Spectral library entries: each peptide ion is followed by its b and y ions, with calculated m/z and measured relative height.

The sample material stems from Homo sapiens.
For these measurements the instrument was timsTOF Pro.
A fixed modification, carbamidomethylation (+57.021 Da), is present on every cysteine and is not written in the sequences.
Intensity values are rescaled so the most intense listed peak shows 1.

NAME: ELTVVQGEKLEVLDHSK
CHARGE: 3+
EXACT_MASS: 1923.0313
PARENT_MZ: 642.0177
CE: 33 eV
# m/z (Th)	Abundance	label
534.806	1.00	y9^2
243.134	0.88	b2
599.315	0.86	y5
691.867	0.80	y12^2
841.460	0.75	y15^2
741.402	0.68	y13^2
984.536	0.57	b9
827.426	0.55	y7
344.182	0.54	b3
599.327	0.53	y10^2
234.145	0.52	y2
371.204	0.51	y3
627.838	0.39	y11^2
698.383	0.38	y6
940.510	0.36	y8
486.231	0.32	y4
1254.669	0.29	y11
889.470	0.22	b16^2
1068.605	0.06	y9

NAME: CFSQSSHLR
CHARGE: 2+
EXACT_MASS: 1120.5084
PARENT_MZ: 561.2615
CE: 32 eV
# m/z (Th)	Abundance	label
727.385	1.00	y6
395.138	0.97	b3
814.417	0.90	y7
599.326	0.78	y5
961.485	0.60	y8
512.294	0.21	y4

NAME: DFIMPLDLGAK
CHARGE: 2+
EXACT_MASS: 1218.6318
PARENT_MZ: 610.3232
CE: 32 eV
# m/z (Th)	Abundance	label
388.255	1.00	y4
713.419	0.99	y7
507.227	0.77	b4
376.187	0.71	b3
616.366	0.55	y6
503.282	0.51	y5
957.544	0.48	y9
844.460	0.38	y8
717.364	0.11	b6

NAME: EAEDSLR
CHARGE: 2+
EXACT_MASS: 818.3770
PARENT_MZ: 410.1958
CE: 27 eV
# m/z (Th)	Abundance	label
619.305	1.00	y5
375.235	0.78	y3
490.262	0.76	y4
288.203	0.49	y2
690.342	0.31	y6

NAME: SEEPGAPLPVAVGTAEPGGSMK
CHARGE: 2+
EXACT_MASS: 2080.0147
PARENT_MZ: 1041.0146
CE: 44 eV
# m/z (Th)	Abundance	label
576.281	1.00	y6
1147.599	0.67	b12
1300.657	0.64	y14
571.236	0.64	b6
1048.531	0.54	b11
934.430	0.53	y10
500.199	0.47	b5
781.373	0.47	b8
346.124	0.43	b3
1510.793	0.43	y16
878.425	0.42	b9
1104.535	0.39	y12
1033.498	0.36	y11
705.324	0.32	y7
1581.831	0.32	y17
1376.706	0.06	b15

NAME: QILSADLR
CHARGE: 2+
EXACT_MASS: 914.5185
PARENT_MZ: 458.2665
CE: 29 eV
# m/z (Th)	Abundance	label
561.299	1.00	y5
674.383	0.86	y6
288.203	0.53	y2
474.267	0.50	y4
787.467	0.25	y7

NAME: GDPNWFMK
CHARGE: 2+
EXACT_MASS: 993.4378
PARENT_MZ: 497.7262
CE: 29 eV
# m/z (Th)	Abundance	label
611.301	1.00	y4
822.397	0.91	y6
725.344	0.85	y5
278.153	0.39	y2
384.151	0.37	b4
848.340	0.33	b7
570.231	0.25	b5
717.299	0.24	b6
425.222	0.19	y3

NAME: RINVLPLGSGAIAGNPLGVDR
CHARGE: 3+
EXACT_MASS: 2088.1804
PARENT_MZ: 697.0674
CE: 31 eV
# m/z (Th)	Abundance	label
596.388	1.00	b5
570.312	0.91	y12^2
827.437	0.77	y8
853.483	0.57	y18^2
506.283	0.52	y10^2
765.941	0.51	b16^2
1139.617	0.48	y12
539.822	0.47	b11^2
1078.637	0.43	b11
483.304	0.41	b4
950.578	0.41	b9
863.546	0.40	b8
384.235	0.34	b3
596.364	0.33	b12^2
656.373	0.32	y6
1283.670	0.32	y14
806.525	0.31	b7
898.474	0.30	y9
770.416	0.28	y7
446.236	0.26	y4
1007.600	0.24	b10
1011.558	0.05	y10

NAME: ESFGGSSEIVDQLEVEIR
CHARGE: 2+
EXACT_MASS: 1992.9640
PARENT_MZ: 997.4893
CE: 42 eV
# m/z (Th)	Abundance	label
1349.622	1.00	b13
758.441	0.90	y6
364.150	0.88	b3
645.357	0.82	y5
1516.785	0.79	y13
1213.679	0.56	y10
1001.526	0.51	y8
1100.595	0.51	y9
886.499	0.47	y7

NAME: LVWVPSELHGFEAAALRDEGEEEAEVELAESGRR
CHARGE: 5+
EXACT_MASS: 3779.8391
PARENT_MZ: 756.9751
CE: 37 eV
# m/z (Th)	Abundance	label
399.239	1.00	b3
508.778	1.00	y9^2
952.927	0.93	y17^2
1283.116	0.78	b23^2
675.353	0.57	y6
531.293	0.46	b9^2
1016.548	0.17	y9

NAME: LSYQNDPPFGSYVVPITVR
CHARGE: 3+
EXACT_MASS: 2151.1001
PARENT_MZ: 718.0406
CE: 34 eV
# m/z (Th)	Abundance	label
1206.543	1.00	b11
585.372	0.85	y5
721.315	0.71	b6
1119.510	0.64	b10
492.245	0.63	b4
783.509	0.59	y7
1090.625	0.59	y10
684.440	0.56	y6
946.572	0.50	y8
1369.606	0.40	b12
375.235	0.30	y3
1062.489	0.24	b9
818.368	0.08	b7

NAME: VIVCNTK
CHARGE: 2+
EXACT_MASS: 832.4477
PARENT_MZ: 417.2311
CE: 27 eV
# m/z (Th)	Abundance	label
621.302	1.00	y5
522.234	0.47	y4
734.387	0.41	y6
362.203	0.19	y3
248.160	0.08	y2
213.160	0.03	b2
312.228	0.02	b3
472.259	0.02	b4
687.349	0.01	b6

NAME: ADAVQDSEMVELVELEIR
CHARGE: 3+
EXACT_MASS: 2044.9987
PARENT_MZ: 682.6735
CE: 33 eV
# m/z (Th)	Abundance	label
758.441	1.00	y6
1046.446	0.80	b10
258.108	0.80	b3
530.330	0.78	y4
659.372	0.76	y5
947.378	0.72	b9
816.337	0.68	b8
357.177	0.63	b4
1175.489	0.55	b11
871.525	0.54	y7
600.262	0.50	b6
1288.573	0.49	b12
1000.567	0.36	y8
1099.636	0.36	y9

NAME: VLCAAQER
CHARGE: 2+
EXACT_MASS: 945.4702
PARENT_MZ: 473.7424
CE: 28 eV
# m/z (Th)	Abundance	label
432.220	1.00	y3
503.257	0.85	y4
734.325	0.60	y6
574.294	0.56	y5
643.323	0.44	b6
772.366	0.42	b7
847.409	0.40	y7
373.190	0.36	b3
515.265	0.35	b5